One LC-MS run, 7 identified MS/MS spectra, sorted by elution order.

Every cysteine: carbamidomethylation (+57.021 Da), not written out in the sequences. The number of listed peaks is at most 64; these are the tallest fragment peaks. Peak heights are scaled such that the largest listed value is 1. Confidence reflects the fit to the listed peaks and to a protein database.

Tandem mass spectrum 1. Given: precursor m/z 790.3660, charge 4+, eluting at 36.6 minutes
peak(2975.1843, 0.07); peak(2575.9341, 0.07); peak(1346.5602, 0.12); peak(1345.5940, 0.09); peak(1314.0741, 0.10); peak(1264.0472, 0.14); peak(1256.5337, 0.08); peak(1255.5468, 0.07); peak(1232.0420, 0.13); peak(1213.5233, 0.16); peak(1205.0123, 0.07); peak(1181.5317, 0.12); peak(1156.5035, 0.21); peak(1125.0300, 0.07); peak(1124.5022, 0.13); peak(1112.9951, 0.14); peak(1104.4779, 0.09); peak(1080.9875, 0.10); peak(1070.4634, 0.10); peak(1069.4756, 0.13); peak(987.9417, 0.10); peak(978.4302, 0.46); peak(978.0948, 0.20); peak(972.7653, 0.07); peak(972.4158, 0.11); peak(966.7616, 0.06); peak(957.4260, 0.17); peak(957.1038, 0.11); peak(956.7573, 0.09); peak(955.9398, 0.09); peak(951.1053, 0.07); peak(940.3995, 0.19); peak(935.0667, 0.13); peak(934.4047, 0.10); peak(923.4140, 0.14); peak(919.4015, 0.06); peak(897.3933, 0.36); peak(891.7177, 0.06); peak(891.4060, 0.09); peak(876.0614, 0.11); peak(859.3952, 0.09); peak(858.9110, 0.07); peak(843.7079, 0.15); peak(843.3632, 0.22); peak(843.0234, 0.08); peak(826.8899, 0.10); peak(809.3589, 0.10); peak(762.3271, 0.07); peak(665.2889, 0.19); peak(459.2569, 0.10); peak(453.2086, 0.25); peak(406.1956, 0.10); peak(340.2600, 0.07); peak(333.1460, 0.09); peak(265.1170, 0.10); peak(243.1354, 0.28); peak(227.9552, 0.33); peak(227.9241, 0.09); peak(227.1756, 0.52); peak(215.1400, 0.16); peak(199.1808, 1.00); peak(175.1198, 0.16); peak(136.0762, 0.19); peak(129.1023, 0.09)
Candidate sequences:
* LILEYTNSSYEEKRYTM[+15.9949]GGGNAPDYDR [0.99]
Taxon: Heterocephalus glaber
Annotated peaks: a_2 199.1808, b_2 227.1756, y_25^3+i 978.4302, y_23^3 897.3933, internal LE 243.1354, y_3 453.2086, y_22^3+i 843.3632, y_20^2 1156.5035, y_25^3 978.0948, y_24^3 940.3995, Y immonium 136.0762, y_5 665.2889, y_21^2 1213.5233, internal LE-28 215.1400, y_1 175.1198, y_22^2 1264.0472, y_16^2 923.4140, y_19^2 1112.9951, y_22-64^2 1232.0420, y_20-64^2 1124.5022, y_18^2 1069.4756, b_25^3 957.1038, internal YT 265.1170, y_17^2 987.9417, internal LEY 406.1956, y_21^3 809.3589, y_19-64^2 1080.9875, y_23^2 1345.5940, y_19-17^2 1104.4779, y_17-64^2 955.9398, y_5^2 333.1460, y_22^3 843.0234, y_22-17^2 1255.5468, y_21-17^2 1205.0123, b_3 340.2600

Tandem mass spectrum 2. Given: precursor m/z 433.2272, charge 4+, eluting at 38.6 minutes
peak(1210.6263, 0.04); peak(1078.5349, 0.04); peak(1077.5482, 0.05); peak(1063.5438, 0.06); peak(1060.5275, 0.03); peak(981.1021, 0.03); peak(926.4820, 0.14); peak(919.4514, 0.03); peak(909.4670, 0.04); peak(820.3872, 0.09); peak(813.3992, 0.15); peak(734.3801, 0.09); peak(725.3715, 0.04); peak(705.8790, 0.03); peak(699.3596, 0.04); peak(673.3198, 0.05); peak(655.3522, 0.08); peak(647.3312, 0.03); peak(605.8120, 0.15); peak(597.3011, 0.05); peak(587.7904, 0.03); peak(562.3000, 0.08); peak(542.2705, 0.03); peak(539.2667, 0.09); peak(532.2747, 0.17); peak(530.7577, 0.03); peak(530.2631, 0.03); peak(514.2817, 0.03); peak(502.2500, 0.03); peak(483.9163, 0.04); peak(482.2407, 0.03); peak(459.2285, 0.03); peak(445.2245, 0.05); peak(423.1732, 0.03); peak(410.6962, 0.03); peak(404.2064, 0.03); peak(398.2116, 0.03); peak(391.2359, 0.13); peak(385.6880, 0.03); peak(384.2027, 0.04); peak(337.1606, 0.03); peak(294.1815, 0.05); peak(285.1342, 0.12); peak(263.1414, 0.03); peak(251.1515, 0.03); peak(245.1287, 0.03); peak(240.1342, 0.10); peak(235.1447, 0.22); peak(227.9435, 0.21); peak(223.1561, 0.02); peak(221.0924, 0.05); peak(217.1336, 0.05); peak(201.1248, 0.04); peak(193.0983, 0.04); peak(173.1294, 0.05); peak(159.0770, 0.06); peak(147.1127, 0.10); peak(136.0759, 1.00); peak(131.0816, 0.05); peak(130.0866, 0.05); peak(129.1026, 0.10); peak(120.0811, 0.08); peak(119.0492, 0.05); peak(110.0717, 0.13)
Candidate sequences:
* VYGTVFHINHGNPFK [0.99]
Taxon: Heterocephalus glaber
Annotated peaks: Y immonium 136.0759, a_2 235.1447, y_9^2 532.2747, y_10^2 605.8120, y_7 813.3992, y_8 926.4820, H immonium 110.0717, y_3 391.2359, internal FH 285.1342, y_1-18 129.1026, y_1 147.1127, y_13^2 734.3801, F immonium 120.0811, y_11^2 655.3522, y_5 562.3000, internal GT 159.0770, y_9 1063.5438, y_2 294.1815, internal TV-28 173.1294, internal GT-28 131.0816, y_1-17 130.0866, internal YG 221.0924, y_10-17^2 597.3011, internal VFH 384.2027, y_6 699.3596, y_8-17 909.4670, internal YG-28 193.0983, y_10 1210.6263, internal TV 201.1248, y_13-18^2 725.3715, y_12^2 705.8790, y_10^3 404.2064, b_2 263.1414, internal HINH 502.2500, internal HI 251.1515, b_2-18 245.1287, internal NHGN 423.1732, internal HI-28 223.1561

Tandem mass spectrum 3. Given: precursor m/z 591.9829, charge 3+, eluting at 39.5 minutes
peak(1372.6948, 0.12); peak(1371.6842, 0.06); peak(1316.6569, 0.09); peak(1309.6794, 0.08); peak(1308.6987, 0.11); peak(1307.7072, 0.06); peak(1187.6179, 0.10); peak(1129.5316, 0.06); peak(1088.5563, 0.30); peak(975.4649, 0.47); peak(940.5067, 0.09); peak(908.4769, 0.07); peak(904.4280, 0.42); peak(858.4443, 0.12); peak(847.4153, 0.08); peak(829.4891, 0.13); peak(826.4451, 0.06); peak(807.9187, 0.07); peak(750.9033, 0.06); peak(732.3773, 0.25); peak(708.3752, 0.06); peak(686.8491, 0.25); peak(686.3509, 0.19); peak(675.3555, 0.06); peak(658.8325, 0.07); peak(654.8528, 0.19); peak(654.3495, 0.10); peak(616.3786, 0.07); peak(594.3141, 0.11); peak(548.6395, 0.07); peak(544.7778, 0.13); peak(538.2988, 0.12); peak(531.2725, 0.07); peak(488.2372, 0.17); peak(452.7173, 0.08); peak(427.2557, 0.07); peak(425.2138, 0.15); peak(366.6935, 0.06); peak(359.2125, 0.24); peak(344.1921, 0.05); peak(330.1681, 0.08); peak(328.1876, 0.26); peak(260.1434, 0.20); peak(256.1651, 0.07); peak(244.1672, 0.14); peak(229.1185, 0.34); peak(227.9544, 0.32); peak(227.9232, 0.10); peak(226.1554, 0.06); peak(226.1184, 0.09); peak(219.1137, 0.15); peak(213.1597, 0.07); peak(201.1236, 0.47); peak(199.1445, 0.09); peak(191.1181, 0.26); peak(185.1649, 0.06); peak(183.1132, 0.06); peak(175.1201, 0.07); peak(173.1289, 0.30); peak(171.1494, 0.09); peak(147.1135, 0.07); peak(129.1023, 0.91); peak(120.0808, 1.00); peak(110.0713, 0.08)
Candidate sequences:
* MKVVEVLAGDGHLYSR [0.99]
Annotated peaks: y_9 975.4649, y_8 904.4280, y_10 1088.5563, internal VVE 328.1876, y_6 732.3773, b_3 359.2125, b_2 260.1434, y_9^2 488.2372, y_3 425.2138, y_10^2 544.7778, y_4 538.2988, y_11^2 594.3141, y_11 1187.6179, y_12 1316.6569, H immonium 110.0713, y_7 847.4153, y_8^2 452.7173, internal VVEV 427.2557, y_12^2 658.8325, y_1 175.1201, y_13^2 708.3752, y_5 675.3555, y_6^2 366.6935

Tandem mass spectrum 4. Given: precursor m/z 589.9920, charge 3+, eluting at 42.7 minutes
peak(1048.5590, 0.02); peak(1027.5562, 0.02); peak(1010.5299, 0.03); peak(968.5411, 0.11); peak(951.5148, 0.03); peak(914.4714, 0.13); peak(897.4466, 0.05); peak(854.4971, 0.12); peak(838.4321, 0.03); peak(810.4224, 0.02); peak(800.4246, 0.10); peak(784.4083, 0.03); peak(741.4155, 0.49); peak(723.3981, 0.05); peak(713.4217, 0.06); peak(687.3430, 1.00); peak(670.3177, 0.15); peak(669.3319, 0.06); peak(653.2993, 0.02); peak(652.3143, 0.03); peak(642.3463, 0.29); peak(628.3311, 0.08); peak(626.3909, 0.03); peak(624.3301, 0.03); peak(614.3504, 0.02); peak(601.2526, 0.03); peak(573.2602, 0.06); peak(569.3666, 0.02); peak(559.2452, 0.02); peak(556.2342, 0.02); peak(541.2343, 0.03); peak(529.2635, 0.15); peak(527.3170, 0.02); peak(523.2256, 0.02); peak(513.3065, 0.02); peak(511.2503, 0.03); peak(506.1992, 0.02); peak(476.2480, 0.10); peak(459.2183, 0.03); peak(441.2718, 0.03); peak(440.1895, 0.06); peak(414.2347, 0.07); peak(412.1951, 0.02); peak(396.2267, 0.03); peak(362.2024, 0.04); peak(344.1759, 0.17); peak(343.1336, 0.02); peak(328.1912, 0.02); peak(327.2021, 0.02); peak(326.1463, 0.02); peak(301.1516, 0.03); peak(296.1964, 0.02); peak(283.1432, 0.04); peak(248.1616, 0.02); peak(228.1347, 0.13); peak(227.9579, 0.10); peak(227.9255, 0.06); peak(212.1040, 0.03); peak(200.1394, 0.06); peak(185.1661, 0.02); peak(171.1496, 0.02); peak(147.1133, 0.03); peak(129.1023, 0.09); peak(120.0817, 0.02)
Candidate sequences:
* DGKIDLVINLPNNNTK [0.99]
Annotated peaks: y_6 687.3430, b_7 741.4155, b_6 642.3463, y_6^2 344.1759, b_5 529.2635, y_6-17 670.3177, y_8 914.4714, internal IN 228.1347, b_8 854.4971, b_9 968.5411, y_7 800.4246, y_4 476.2480, y_1-18 129.1023, b_4 414.2347, y_6-18 669.3319, internal IN-28 200.1394, y_5-17 573.2602, internal PNNN 440.1895, a_7 713.4217, b_7-18 723.3981, y_8-17 897.4466, b_3-18 283.1432, y_3 362.2024, y_9-17 1010.5299, b_3 301.1516, internal IDLV 441.2718, b_9-17 951.5148, internal PN 212.1040, y_1 147.1133, b_5-18 511.2503, b_4-18 396.2267, internal PNNNT 541.2343, y_4-17 459.2183, b_6-18 624.3301, internal PNN 326.1463, y_9 1027.5562, y_2 248.1616, a_6 614.3504, internal VIN 327.2021

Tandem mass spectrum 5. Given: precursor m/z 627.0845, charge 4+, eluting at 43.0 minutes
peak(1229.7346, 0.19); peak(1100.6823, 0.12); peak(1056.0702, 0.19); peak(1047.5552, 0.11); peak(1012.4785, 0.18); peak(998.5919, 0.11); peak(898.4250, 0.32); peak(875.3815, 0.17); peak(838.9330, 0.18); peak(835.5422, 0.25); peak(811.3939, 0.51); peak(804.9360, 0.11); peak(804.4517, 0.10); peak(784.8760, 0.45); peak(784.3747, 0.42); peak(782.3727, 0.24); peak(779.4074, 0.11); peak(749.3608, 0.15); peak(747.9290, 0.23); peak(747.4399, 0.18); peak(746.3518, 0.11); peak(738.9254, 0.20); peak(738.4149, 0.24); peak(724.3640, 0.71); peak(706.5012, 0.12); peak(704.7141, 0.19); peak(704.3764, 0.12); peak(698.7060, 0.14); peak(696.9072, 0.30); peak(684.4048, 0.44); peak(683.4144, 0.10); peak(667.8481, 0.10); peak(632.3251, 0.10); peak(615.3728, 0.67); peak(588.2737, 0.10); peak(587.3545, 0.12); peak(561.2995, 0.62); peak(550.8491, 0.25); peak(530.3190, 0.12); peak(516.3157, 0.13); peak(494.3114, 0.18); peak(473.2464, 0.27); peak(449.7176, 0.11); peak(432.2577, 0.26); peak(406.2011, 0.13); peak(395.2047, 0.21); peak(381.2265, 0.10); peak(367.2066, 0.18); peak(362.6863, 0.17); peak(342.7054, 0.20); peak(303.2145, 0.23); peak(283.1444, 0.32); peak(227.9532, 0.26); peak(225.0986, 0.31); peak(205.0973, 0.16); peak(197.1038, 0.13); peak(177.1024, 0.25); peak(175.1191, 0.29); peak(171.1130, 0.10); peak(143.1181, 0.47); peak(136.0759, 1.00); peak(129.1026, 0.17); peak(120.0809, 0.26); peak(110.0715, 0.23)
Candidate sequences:
* GISHPIRLILEYTNSSYEEKR [0.99]
Taxon: Heterocephalus glaber
Annotated peaks: Y immonium 136.0759, y_5 724.3640, b_11^2 615.3728, y_4 561.2995, y_6 811.3939, a_2 143.1181, y_7 898.4250, internal SH 225.0986, b_12^2 696.9072, y_1 175.1191, y_3 432.2577, b_10^2 550.8491, b_13-18^2 738.4149, H immonium 110.0715, y_2 303.2145, b_4 395.2047, b_13-17^2 738.9254, y_17^2 1056.0702, y_17^3+i 704.7141, b_11 1229.7346, a_4 367.2066, y_8 1012.4785, b_9^2 494.3114, y_5^2 362.6863, internal SH-28 197.1038, y_6^2 406.2011, y_17^3 704.3764, internal PIRLIL 706.5012, b_10 1100.6823, y_7^2 449.7176, y_17-17^2 1047.5552, b_2 171.1130, b_14^2 804.4517, b_7^2 381.2265

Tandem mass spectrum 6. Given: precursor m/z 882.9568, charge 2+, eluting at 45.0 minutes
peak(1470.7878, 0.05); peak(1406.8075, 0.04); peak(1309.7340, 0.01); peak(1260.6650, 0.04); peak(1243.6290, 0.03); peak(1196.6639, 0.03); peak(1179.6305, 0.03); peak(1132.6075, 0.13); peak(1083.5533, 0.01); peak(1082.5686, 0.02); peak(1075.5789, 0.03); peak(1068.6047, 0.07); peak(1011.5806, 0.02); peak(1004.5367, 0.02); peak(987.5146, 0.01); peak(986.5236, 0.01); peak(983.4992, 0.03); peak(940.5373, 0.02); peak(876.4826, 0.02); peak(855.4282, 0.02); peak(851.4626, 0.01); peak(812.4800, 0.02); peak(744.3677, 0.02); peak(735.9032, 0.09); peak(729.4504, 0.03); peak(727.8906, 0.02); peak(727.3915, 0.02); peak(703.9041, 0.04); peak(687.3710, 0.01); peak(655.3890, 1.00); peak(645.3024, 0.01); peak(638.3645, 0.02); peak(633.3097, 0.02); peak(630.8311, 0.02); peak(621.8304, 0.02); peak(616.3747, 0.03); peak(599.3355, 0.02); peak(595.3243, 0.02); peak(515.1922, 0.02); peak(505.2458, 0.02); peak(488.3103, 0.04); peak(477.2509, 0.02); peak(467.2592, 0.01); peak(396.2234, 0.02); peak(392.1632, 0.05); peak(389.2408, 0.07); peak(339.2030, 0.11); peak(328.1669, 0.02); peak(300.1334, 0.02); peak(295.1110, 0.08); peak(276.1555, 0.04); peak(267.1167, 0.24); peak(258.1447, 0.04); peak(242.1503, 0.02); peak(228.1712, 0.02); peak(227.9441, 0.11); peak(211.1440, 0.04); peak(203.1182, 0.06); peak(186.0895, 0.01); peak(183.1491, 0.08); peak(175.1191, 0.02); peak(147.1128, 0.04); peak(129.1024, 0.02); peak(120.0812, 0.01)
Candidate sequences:
* M[+15.9949]FPLQGAQM[+15.9949]LQVLEK [0.99]
Taxon: Heterocephalus glaber
Annotated peaks: a_2 267.1167, y_10 1132.6075, internal PLQ 339.2030, y_13^2 735.9032, b_2 295.1110, y_10-64 1068.6047, y_3 389.2408, b_3 392.1632, y_13 1470.7878, y_11 1260.6650, y_4 488.3103, y_13-64^2 703.9041, y_2 276.1555, y_1 147.1128, y_13-64 1406.8075, y_2-18 258.1447, y_6 729.4504, y_11-64 1196.6639, y_5 616.3747, y_11-17 1243.6290, y_9 1075.5789, y_8 1004.5367, y_1-18 129.1024, y_13-17^2+i 727.8906, y_7 876.4826, b_5 633.3097, y_13-17^2 727.3915, a_4 477.2509, y_11^2 630.8311, y_11-18^2 621.8304, b_3-64 328.1669, y_5-17 599.3355, b_4 505.2458, internal PLQG 396.2234, y_9-64 1011.5806, internal PLQGA 467.2592, y_8-17 987.5146, y_12^2 687.3710, y_8-18 986.5236, F immonium 120.0812

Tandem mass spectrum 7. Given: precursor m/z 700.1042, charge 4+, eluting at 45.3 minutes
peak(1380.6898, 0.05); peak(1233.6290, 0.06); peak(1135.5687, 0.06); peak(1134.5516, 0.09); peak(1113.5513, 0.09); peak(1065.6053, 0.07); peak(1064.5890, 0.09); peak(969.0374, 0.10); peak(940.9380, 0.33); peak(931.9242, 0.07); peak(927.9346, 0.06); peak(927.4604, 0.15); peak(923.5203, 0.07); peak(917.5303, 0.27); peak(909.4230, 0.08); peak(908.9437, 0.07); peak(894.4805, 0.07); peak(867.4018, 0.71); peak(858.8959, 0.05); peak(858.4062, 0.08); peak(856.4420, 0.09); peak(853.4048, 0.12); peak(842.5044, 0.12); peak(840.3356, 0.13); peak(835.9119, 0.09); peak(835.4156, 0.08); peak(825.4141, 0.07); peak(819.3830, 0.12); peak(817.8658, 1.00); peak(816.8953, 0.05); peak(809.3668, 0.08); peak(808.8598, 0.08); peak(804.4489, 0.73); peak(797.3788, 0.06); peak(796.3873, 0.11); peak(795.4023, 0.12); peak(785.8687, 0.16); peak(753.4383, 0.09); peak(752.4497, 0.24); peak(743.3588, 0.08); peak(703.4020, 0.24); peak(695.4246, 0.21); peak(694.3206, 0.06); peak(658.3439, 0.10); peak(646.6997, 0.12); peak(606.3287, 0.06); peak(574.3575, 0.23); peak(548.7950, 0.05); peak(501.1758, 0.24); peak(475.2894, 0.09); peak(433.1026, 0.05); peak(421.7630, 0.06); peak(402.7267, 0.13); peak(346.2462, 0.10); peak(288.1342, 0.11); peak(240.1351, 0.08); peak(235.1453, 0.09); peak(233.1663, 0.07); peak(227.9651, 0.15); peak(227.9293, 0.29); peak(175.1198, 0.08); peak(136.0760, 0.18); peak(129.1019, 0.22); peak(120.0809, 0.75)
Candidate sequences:
* M[+15.9949]THDPNQPPRDLTDVFLTEVEKAK [0.90]
Annotated peaks: b_14^2 817.8658, F immonium 120.0809, y_7 804.4489, b_15^2 867.4018, b_16^2 940.9380, y_8 917.5303, y_6 703.4020, b_4 501.1758, y_5 574.3575, y_1-18 129.1019, b_7 840.3356, y_7^2 402.7267, y_3 346.2462, y_4 475.2894, y_9 1064.5890, b_14-18^2+i 809.3668, b_15-18^2 858.4062, b_14-18^2 808.8598, b_16-18^2 931.9242, b_15-17^2 858.8959

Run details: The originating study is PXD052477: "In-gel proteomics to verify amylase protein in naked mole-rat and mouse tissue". The study's record names Mus musculus and Heterocephalus glaber. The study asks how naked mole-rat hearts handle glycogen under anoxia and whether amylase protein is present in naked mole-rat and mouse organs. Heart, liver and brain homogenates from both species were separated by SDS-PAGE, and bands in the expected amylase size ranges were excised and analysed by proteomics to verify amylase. Tissue homogenized in RIPA, SDS-PAGE, gel bands (22-65 kDa) excised, reduced, alkylated, trypsin digested, StageTip cleanup; nanoLC C18 on Orbitrap Exploris 480 with FAIMS (-40/-60 V), DDA top 12. Sample details: extract: in-gel tryptic digest. Proteolysis was carried out with trypsin. Which instrument and fragmentation? Orbitrap Exploris 480 and HCD.